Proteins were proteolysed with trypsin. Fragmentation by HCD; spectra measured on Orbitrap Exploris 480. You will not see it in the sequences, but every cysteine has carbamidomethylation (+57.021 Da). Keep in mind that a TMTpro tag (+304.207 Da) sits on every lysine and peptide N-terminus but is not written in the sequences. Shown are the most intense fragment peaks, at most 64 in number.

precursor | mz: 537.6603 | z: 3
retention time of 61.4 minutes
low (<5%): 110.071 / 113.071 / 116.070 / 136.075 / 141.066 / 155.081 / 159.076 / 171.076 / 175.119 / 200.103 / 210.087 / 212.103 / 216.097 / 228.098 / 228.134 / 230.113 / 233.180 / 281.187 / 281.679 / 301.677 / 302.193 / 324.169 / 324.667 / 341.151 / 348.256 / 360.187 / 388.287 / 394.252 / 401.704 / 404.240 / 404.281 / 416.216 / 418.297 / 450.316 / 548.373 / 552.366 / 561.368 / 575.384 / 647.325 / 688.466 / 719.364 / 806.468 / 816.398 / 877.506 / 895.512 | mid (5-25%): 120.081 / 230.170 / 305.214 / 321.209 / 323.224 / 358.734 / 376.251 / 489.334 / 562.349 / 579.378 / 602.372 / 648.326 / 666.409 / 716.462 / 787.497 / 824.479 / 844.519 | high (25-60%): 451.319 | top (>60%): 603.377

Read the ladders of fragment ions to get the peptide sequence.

The precursor's neutral mass is 1609.959 Da, given m/z 537.6603 and charge 3+.

Take water plus a proton (19.018) as the start and read the y series from the C-terminus:
y1 451.319: +432.301 = K(+304.21)
y2 579.378: +128.059 = Q
y3 666.409: +87.031 = S
y5 824.479: +158.070 = a gap that may be A + S, or G + T (this step gives no order)
y6 895.512: +71.033 = A
MH+ minus the last y ion: 715.45 = a gap (residues unknown)

The b ions, taken from the N-terminus, build up from a proton (1.007):
b1 376.251: +375.244 = A with the terminal +304.21
b2 489.334: +113.083 = L/I
b3 603.377: +114.043 = N
b4 716.462: +113.085 = L/I
b5 787.497: +71.035 = A
b6 844.519: +57.022 = G

Joining the ladders at b 844.519 and y 666.409: 101.05 = T

Peptide: AINIAGTSQK | calculated mass: 1609.965 Da. The steps do not tell L from I, so the letters chosen there are not shown by the ladders.

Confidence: 99%
Assigned peaks: 603.377 (b3), 451.319 (y1), 716.462 (b4), 376.251 (b1), 489.334 (b2), 666.409 (y3), 305.214 (tag ion), 579.378 (y2), 824.479 (y5), 787.497 (b5), 562.349 (y2-NH3), 844.519 (b6), 806.468 (y5-H2O), 159.076 (internal GT), 688.466 (a4), 575.384 (a3), 228.134 (internal IN), 877.506 (y6-H2O), 348.256 (a1), 281.679 (y2-NH3 2+), 212.103 (internal AGT-H2O), 216.097 (internal SQ), 141.066 (internal GT-H2O), 895.512 (y6), 561.368 (y2-H2O), 230.113 (internal AGT)